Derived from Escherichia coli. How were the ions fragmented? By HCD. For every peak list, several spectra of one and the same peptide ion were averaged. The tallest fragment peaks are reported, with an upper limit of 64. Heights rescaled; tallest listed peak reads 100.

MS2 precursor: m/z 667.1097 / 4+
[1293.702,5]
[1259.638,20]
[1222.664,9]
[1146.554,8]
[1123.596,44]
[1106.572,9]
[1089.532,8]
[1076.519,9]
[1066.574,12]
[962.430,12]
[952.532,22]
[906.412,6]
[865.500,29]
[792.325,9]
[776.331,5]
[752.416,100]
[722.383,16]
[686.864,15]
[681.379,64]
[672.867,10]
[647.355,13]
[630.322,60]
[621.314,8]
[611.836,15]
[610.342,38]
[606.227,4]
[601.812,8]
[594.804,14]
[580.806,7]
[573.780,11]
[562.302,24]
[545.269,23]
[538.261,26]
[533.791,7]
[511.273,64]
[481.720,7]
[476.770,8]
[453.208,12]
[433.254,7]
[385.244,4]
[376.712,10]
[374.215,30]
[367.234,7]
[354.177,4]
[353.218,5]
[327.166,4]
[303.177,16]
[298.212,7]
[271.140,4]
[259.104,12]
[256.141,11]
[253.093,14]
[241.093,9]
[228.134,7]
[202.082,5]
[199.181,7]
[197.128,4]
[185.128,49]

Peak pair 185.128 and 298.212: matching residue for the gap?
Observed 113.084, residue mass 113.084, matched to leucine or isoleucine (L/I).

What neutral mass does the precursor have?
2664.410 Da, i.e. (m/z − 1.00728) × 4.

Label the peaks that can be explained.
y(3): 303.177
y(4): 374.215
y(5): 511.273
y(5) 2+: 256.141
y(6): 610.342
y(7): 681.379
y(8): 752.416
y(8) 2+: 376.712
y(9): 865.500
y(9) 2+: 433.254
y(10): 952.532
y(10) 2+: 476.770
y(11): 1066.574
y(11) 2+: 533.791
y(12): 1123.596
y(12) 2+: 562.302
y(13): 1222.664
y(13) 2+: 611.836
y(14): 1293.702
y(14) 2+: 647.355
b(2): 185.128
b(3): 298.212
b(4): 385.244
b(10): 1089.532
b(10) 2+: 545.269
b(11) 2+: 601.812
b(12): 1259.638
b(12) 2+: 630.322
b(13) 2+: 686.864
b(14) 2+: 722.383
y(12)-NH3: 1106.572
b(4)-H2O: 367.234
b(12)-H2O 2+: 621.314
int. NS: 202.082
int. AVG: 228.134
int. GNS-H2O: 241.093
int. HD: 253.093
int. GNS: 259.104
int. VGN: 271.140

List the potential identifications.
AIISVHTHDDLGLAVGNSLAAVHAGAR
Match confidence: secure

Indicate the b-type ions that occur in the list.
b2, b3, b4, b10, b11, b12, b13 and b14.

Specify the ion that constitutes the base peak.
m/z 752.416 represents y(8), namely the last 8 residues (AAVHAGAR), charge 1+.

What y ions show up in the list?
y3, y4, y5, y6, y7, y8, y9, y10, y11, y12, y13 and y14.

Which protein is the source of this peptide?
2-isopropylmalate synthase (leuA, P09151), residues 197 to 223.